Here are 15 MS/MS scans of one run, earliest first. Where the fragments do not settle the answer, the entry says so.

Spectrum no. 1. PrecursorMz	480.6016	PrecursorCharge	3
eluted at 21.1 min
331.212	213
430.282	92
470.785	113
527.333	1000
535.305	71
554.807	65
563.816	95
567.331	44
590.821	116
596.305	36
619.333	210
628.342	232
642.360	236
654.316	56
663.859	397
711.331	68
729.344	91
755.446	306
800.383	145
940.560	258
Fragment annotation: 331.212 = y3, 430.282 = y4, 527.333 = y5, 642.360 = y6, 755.446 = y7, 940.560 = y9, 470.785 = y9(2+), 563.816 = y10(2+), 628.342 = y11(2+), 663.859 = y12(2+), 554.807 = y10-H2O(2+), 619.333 = y11-H2O(2+)
Putative peptide: LAEE[Carbamidomethyl]GKLDPVVGR - 35%; LAE[Carbamidomethyl]EGKLDPVVGR - 30%; LAEEGK[Carbamidomethyl]LDPVVGR - 10%
The peaks do not settle the modification site.

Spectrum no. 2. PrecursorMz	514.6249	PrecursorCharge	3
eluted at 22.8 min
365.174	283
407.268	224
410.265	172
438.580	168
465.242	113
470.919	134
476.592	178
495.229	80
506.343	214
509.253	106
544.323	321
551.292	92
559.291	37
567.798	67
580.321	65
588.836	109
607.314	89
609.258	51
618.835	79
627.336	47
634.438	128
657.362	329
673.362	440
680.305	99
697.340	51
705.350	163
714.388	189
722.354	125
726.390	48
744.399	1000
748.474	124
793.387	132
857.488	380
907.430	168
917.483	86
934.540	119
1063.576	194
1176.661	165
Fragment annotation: 407.268 = y3, 506.343 = y4, 634.438 = y5, 748.474 = y6, 410.265 = y7(2+), 934.540 = y8, 1063.576 = y9, 1176.661 = y10, 588.836 = y10(2+), 657.362 = y11(2+), 438.580 = y11(3+), 714.388 = y12(2+), 476.592 = y12(3+), 607.314 = b5, 722.354 = b6, 793.387 = b7, 907.430 = b8, 567.798 = b10(2+), 580.321 = y10-NH3(2+), 509.253 = b9-H2O(2+), 559.291 = b10-NH3(2+)
Putative peptide: INHLEDANKVFLK isolated at M+1 - 99%
PTMs: none
Elemental formula: C70H113N19O20
Explained intensity: 47%
Bond coverage: 10 of 12

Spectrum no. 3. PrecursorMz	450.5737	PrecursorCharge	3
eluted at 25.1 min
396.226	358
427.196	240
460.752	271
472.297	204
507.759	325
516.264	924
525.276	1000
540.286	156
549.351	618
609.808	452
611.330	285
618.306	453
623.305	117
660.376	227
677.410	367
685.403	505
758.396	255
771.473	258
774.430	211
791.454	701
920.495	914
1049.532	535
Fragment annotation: 549.351 = y4, 677.410 = y5, 791.454 = y6, 396.226 = y6(2+), 920.495 = y7, 460.752 = y7(2+), 1049.532 = y8, 525.276 = y8(2+), 618.306 = y9(2+), 660.376 = y5-NH3, 774.430 = y6-NH3, 516.264 = y8-H2O(2+)
Putative peptide: LWEENQVFKR isolated at M+1 - 99%
PTMs: none
Elemental formula: C62H93N17O17
Explained intensity: 70%
Bond coverage: 6 of 9

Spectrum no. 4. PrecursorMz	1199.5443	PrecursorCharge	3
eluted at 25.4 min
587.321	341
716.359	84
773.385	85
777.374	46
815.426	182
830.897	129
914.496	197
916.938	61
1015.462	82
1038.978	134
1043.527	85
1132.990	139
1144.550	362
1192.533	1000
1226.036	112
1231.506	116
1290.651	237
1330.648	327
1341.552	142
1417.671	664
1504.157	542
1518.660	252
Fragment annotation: 587.321 = y5, 716.359 = y6, 815.426 = y7, 914.496 = y8, 1043.527 = y9, 1330.648 = y12, 1417.671 = y13, 773.385 = y14(2+), 830.897 = y15(2+), 916.938 = y17(2+), 1015.462 = b8, 1231.506 = b10, 1518.660 = b13, 1504.157 = b27(2+), 1192.533 = p-H2O(3+)
Putative peptide: WGRVEEEEESSTVNEGDDKSGETEVVEPSEVR isolated at M+3 - 90%
PTMs: none
Elemental formula: C147H229N41O64
Explained intensity: 78%
Bond coverage: 13 of 31

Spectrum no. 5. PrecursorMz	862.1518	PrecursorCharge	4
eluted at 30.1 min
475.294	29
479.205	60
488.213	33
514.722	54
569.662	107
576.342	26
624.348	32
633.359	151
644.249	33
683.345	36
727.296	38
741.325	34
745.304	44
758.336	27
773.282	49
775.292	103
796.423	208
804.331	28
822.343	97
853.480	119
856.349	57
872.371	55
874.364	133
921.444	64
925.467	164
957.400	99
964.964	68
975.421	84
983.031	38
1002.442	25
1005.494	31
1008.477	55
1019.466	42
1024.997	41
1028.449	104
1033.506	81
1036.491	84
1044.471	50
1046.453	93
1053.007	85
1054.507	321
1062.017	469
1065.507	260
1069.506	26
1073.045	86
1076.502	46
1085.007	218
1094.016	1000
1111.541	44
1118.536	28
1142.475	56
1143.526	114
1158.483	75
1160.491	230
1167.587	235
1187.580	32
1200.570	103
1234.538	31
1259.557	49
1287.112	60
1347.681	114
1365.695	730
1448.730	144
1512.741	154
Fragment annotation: 475.294 = y4, 576.342 = y5, 633.359 = y6, 796.423 = y7, 925.467 = y8, 1054.507 = y9, 1167.587 = y10, 1365.695 = y12, 683.345 = y12(2+), 1512.741 = y13, 921.444 = y16(2+), 964.964 = y17(2+), 1008.477 = y18(2+), 1065.507 = y20(2+), 1094.016 = y21(2+), 1200.570 = y23(2+), 775.292 = b7, 874.364 = b8, 975.421 = b9, 1046.453 = b10, 1160.491 = b11, 1259.557 = b12, 1036.491 = y9-H2O, 1347.681 = y12-H2O, 1448.730 = y13-CH4SO, 1033.506 = y20-CH4SO(2+), 1062.017 = y21-CH4SO(2+), 1085.007 = y21-H2O(2+), 856.349 = b8-H2O, 957.400 = b9-H2O, 1028.449 = b10-H2O, 1142.475 = b11-H2O
Putative peptide: MVGEN[Deamidated]NEVTANVGGGSSSNKM[Oxidation]PTLEEYGTNLTK - 50%; MVGENN[Deamidated]EVTANVGGGSSSNKM[Oxidation]PTLEEYGTNLTK - 45%
The peaks do not settle the modification site.

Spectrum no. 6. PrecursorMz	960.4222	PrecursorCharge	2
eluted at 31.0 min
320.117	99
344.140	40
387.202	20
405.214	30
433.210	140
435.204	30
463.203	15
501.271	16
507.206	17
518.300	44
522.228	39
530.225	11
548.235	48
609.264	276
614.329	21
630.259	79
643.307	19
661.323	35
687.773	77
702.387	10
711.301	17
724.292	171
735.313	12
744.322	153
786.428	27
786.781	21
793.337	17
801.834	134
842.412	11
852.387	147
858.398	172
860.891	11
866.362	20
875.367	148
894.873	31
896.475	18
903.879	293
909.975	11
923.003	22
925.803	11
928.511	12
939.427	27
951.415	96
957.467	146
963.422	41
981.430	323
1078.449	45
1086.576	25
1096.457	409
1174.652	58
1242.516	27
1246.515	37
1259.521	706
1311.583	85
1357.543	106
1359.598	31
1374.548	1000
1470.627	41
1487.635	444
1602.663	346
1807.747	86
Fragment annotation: 435.204 = y3, 522.228 = y4, 609.264 = y5, 724.292 = y6, 852.387 = y7, 981.430 = y8, 1096.457 = y9, 1259.521 = y10, 630.259 = y10(2+), 1374.548 = y11, 687.773 = y11(2+), 1487.635 = y12, 744.322 = y12(2+), 1602.663 = y13, 801.834 = y13(2+), 875.367 = y14(2+), 903.879 = y15(2+), 433.210 = b4, 661.323 = b6, 1311.583 = b11, 963.422 = y8-H2O, 1078.449 = y9-H2O, 735.313 = y12-H2O(2+), 866.362 = y14-H2O(2+), 894.873 = y15-H2O(2+), 643.307 = b6-H2O, 405.214 = a4, 951.415 = p-H2O(2+)
Putative peptide: IGFDLDYDEKDSSYN[Ammonia-loss]R - 70%

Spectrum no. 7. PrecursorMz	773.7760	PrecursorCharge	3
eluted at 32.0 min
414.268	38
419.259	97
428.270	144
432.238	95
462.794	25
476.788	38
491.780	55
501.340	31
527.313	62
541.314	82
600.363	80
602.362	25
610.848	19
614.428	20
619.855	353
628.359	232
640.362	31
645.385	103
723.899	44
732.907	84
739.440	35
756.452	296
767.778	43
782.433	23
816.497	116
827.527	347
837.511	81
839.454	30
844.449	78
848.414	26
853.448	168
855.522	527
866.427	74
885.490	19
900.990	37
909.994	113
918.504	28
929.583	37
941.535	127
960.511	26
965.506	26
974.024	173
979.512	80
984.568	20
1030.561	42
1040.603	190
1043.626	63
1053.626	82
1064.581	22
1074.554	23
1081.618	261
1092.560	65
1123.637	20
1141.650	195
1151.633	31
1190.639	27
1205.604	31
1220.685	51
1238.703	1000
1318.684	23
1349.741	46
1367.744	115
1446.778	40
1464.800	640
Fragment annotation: 501.340 = y4, 614.428 = y5, 941.535 = y8, 1040.603 = y9, 1141.650 = y10, 1238.703 = y11, 619.855 = y11(2+), 1367.744 = y12, 1464.800 = y13, 732.907 = y13(2+), 782.433 = y14(2+), 432.238 = b3, 628.359 = b5, 756.452 = b6, 855.522 = b7, 428.270 = b7(2+), 476.788 = b8(2+), 1081.618 = b9, 541.314 = b9(2+), 640.362 = b11(2+), 853.448 = b15(2+), 909.994 = b16(2+), 974.024 = b17(2+), 1030.561 = b18(2+), 1123.637 = y10-H2O, 1220.685 = y11-H2O, 610.848 = y11-H2O(2+), 1349.741 = y12-H2O, 1446.778 = y13-H2O, 723.899 = y13-H2O(2+), 837.511 = b7-H2O, 419.259 = b7-H2O(2+), 1064.581 = b9-NH3, 844.449 = b15-H2O(2+), 900.990 = b16-H2O(2+), 965.506 = b17-NH3(2+), 600.363 = a5, 827.527 = a7, 1053.626 = a9, 767.778 = p-H2O(3+)
Putative peptide: RFQPVKVPEPTVD[Dehydrated]ETIQILK - 50%; RFQPVKVPEPTVDE[Dehydrated]TIQILK - 20%; RFQPVKVPEPTVDET[Dehydrated]IQILK - 20%
The peaks do not settle the modification site.

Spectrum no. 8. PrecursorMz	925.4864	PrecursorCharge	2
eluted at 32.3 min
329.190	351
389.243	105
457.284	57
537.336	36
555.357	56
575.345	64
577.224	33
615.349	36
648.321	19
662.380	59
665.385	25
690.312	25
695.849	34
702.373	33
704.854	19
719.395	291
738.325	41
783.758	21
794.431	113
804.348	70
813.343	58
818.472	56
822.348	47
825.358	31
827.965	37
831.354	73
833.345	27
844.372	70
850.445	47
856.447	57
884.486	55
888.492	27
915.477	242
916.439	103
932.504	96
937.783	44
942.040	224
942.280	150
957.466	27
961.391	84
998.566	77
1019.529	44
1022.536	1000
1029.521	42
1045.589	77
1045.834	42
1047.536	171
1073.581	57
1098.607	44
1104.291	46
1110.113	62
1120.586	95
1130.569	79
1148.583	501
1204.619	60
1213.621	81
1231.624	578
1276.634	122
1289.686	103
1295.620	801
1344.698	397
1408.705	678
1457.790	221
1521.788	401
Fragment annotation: 389.243 = y3, 575.345 = y5, 662.380 = y6, 719.395 = y7, 818.472 = y8, 932.504 = y9, 1047.536 = y10, 1148.583 = y11, 1295.620 = y12, 648.321 = y12(2+), 1408.705 = y13, 704.854 = y13(2+), 1521.788 = y14, 555.357 = b5, 702.373 = b6, 915.477 = y9-NH3, 1029.521 = y10-H2O, 1130.569 = y11-H2O, 1231.624 = y12-CH4SO, 1344.698 = y13-CH4SO, 695.849 = y13-H2O(2+), 1457.790 = y14-CH4SO, 537.336 = b5-H2O
Putative peptide: NTLLIM[Oxidation]TS[Formyl]NVGSSVIEK - 90%
PTMs: oxidation on M6 and formylation on S8
Elemental formula: C78H136N20O29S
Explained intensity: 56%
Bond coverage: 11 of 16

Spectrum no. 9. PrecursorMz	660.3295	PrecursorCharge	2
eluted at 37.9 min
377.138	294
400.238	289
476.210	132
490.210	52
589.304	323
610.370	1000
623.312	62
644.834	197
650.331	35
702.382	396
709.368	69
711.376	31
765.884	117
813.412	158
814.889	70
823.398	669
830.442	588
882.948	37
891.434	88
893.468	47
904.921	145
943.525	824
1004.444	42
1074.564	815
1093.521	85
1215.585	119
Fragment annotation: 476.210 = y4, 589.304 = y5, 702.382 = y6, 830.442 = y7, 943.525 = y8, 1074.564 = y9, 377.138 = b3, 490.210 = b4, 813.412 = y7-NH3
Putative peptide: NMMLQILEDGR - 99%
PTMs: none
Elemental formula: C54H94N16O18S2
Explained intensity: 54%
Bond coverage: 6 of 10

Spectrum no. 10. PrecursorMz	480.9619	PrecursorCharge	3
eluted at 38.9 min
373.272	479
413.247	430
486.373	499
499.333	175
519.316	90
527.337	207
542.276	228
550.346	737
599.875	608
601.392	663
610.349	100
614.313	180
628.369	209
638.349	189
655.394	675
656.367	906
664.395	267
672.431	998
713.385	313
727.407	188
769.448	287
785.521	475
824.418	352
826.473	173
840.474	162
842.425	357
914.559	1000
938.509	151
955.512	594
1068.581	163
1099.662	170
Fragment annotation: 486.373 = y4, 601.392 = y5, 672.431 = y6, 785.521 = y7, 914.559 = y8, 1099.662 = y9, 550.346 = y9(2+), 599.875 = y10(2+), 664.395 = y11(2+), 656.367 = b5, 769.448 = b6, 840.474 = b7, 955.512 = b8, 1068.581 = b9, 655.394 = y6-NH3, 638.349 = b5-H2O, 628.369 = a5
Putative peptide: LEVK[Carbamidomethyl]EIADILLK - 70%

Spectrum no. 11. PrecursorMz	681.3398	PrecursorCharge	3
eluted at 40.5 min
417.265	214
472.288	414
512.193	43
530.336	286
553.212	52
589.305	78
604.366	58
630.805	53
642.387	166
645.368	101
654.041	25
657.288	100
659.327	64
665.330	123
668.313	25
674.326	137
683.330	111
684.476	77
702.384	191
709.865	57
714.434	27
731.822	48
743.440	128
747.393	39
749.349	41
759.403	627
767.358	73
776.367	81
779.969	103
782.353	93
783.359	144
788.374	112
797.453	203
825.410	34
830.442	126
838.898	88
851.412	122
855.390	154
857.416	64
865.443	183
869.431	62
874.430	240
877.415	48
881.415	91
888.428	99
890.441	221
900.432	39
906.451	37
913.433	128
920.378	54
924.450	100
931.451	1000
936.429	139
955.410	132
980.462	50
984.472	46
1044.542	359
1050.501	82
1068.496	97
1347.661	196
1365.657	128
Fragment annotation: 530.336 = y4, 645.368 = y5, 702.384 = y6, 759.403 = y7, 955.410 = y9, 1068.496 = y10, 1365.657 = y13, 683.330 = y13(2+), 1347.661 = y13-H2O, 674.326 = y13-H2O(2+), 838.898 = y16-H2O(2+), 659.327 = b6-H2O
Putative peptide: FLSVTEPSLLGDGGDLEIR with an aluminium ion in place of three protons (+23.958 Da); the site is not settled - 40%

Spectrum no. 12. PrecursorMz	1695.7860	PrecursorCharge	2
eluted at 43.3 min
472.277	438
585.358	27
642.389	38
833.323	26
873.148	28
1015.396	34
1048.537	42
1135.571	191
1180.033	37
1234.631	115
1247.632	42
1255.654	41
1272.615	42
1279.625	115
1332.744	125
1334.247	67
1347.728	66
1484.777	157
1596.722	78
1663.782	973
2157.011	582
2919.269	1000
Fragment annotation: 472.277 = y4, 585.358 = y5, 642.389 = y6, 1048.537 = y9, 1135.571 = y10, 1234.631 = y11, 1347.728 = y12, 1484.777 = y13, 1279.625 = y23(2+), 833.323 = b8, 2919.269 = b27, 1247.632 = y23-CH4SO(2+), 1663.782 = p-CH4SO(2+)
Putative peptide: AESETGEEGPM[Oxidation]VTESDIQHIVSSW[Dioxidation]TGIPVEK - 35%

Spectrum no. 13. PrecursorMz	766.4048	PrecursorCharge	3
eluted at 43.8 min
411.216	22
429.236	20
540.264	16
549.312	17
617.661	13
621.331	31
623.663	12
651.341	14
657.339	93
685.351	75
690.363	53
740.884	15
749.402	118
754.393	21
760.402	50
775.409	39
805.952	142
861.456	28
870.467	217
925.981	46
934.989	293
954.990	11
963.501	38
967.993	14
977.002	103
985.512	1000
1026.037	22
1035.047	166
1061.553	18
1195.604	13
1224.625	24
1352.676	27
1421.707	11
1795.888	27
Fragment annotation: 549.312 = y4, 775.409 = y6, 621.331 = y9(2+), 685.351 = y10(2+), 749.402 = y11(2+), 805.952 = y12(2+), 870.467 = y13(2+), 934.989 = y14(2+), 985.512 = y15(2+), 657.339 = y15(3+), 1035.047 = y16(2+), 690.363 = y16(3+), 429.236 = b4, 1061.553 = y8-NH3, 1224.625 = y9-NH3, 1352.676 = y10-NH3, 740.884 = y11-NH3(2+), 861.456 = y13-H2O(2+), 925.981 = y14-H2O(2+), 977.002 = y15-NH3(2+), 1026.037 = y16-H2O(2+), 540.264 = b5-H2O, 760.402 = p-H2O(3+)
Putative peptide: [Formyl]-SLVTEELKQYFRPEFLNR - 55%; S[Formyl]LVTEELKQYFRPEFLNR - 35%
The peaks do not settle the modification site.

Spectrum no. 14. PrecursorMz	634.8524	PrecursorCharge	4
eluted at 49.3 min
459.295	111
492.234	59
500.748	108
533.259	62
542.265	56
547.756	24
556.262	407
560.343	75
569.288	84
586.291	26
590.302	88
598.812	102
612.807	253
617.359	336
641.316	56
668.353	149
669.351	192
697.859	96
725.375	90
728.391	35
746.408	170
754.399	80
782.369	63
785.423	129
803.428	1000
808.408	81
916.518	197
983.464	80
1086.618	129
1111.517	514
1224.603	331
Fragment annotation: 459.295 = y5, 560.343 = y6, 617.359 = y7, 746.408 = y8, 803.428 = y9, 916.518 = y10, 1086.618 = y12, 569.288 = b5, 668.353 = b6, 725.375 = b7, 983.464 = b9, 492.234 = b9(2+), 1111.517 = b10, 556.262 = b10(2+), 1224.603 = b11, 612.807 = b11(2+), 669.351 = b12(2+), 754.399 = b14(2+), 728.391 = y8-H2O, 785.423 = y9-H2O, 547.756 = b10-NH3(2+)
Putative peptide: LGHNFVGT[Formyl]EQILLGLIGEGTGIAAK - 85%
PTMs: formylation on T8
Elemental formula: C114H186N30O35
Explained intensity: 86%
Bond coverage: 15 of 24

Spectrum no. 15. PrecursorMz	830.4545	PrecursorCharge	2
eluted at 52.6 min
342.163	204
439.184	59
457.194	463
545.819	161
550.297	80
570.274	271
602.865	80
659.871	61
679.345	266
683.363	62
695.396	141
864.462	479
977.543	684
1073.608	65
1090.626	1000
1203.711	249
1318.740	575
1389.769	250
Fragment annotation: 977.543 = y9, 1090.626 = y10, 545.819 = y10(2+), 1203.711 = y11, 1389.769 = y13, 695.396 = y13(2+), 457.194 = b4, 570.274 = b5, 683.363 = b6, 679.345 = b12(2+), 1073.608 = y10-NH3, 439.184 = b4-H2O
Putative peptide: [Formyl]-EIGELIAKAM[Oxidation]EKVGK - 40%

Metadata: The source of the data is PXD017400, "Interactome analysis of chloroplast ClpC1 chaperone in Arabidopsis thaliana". Taxonomy: Arabidopsis thaliana. Sample conditions: material: rosette leaf, StrepTactin affinity eluate. Digestion of the proteins employed trypsin. The mass spectrometer used for acquisition was Q Exactive.